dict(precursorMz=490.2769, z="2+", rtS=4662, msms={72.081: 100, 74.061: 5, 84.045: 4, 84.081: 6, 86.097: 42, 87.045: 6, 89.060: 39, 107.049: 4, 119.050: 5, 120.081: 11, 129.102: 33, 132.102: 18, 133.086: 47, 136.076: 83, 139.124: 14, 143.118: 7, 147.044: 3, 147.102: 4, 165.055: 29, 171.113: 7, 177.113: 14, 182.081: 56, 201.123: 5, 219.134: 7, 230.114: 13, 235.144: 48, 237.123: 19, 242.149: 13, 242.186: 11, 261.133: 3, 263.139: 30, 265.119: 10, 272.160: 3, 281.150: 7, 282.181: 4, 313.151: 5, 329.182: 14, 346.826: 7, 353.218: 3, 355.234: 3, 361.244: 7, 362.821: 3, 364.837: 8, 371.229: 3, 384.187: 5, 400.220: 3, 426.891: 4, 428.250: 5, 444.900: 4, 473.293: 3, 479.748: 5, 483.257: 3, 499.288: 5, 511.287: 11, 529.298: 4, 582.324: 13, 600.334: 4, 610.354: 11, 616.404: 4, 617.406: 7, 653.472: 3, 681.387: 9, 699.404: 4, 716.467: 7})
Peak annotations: {"y1 +Y": 182.081, "y2 +V": 281.150, "b2 +TQ": 230.114, "b3 +V": 329.182, "b4 +V": 428.250, "b5 +T": 529.298, "b7 +VA": 699.404, "y2-H2O": 263.139, "b5-H2O": 511.287, "b6-H2O": 610.354, "b7-H2O": 681.387, "a1": 74.061, "int. TVA": 272.160, "int. VTVA": 371.229, "imm V": 72.081, "imm Q-NH3": 84.045, "imm Y": 136.076}
Candidate: TQVVTVAVY
Assignment confidence: very high
Molecular formula: C45H74N10O14
Theoretical neutral mass: 978.5386 Da
Error: +0.7 ppm
Explained intensity: 41%
Backbone bonds with an ion: 6 of 8
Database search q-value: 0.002
Taxon: Homo sapiens
Order not fixed by the main ion series: T1-Q2, V6-A7

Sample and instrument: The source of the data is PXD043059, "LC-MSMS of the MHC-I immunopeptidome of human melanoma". This sample is of Homo sapiens origin. The sample: extract: MHC class I immunoprecipitated peptides. Enzyme field: none; sample not digested. Spectra were acquired on orbitrap.